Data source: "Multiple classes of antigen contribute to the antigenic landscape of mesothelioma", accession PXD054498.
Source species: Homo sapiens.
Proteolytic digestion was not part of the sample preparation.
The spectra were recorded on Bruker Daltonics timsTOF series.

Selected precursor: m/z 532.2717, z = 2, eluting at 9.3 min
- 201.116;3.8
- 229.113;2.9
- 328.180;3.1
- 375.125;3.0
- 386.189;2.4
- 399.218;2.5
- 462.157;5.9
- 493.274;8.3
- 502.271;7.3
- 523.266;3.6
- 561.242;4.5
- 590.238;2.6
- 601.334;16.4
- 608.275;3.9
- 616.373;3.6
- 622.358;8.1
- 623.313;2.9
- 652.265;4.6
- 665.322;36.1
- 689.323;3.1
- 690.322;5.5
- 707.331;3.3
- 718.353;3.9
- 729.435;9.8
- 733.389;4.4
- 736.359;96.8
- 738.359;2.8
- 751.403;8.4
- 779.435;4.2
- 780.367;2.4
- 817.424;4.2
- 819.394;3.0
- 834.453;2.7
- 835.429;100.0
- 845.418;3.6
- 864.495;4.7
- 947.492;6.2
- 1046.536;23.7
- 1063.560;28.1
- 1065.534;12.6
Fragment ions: 835.43 y8+, 736.36 y7+, 665.32 y6+, 493.27 y4+, 817.42 y8-H2O+, 718.35 y7-H2O+, 201.12 a2+, 523.27 precursor-H2O++, 328.18 b3+, 375.13 AGDM internal, 229.11 b2+, 399.22 b4+
ID: DIVAGDMSKK, strong
PTMs: none
Calculated mass: 1062.5379 Da
Mass error: -8.5 ppm
Matched intensity: 58%
Bond coverage: 4 of 9
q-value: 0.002
Protein: Lymphocyte-specific protein 1 (LSP1, P33241)
Species: Homo sapiens
Neutral mass: 1062.529 Da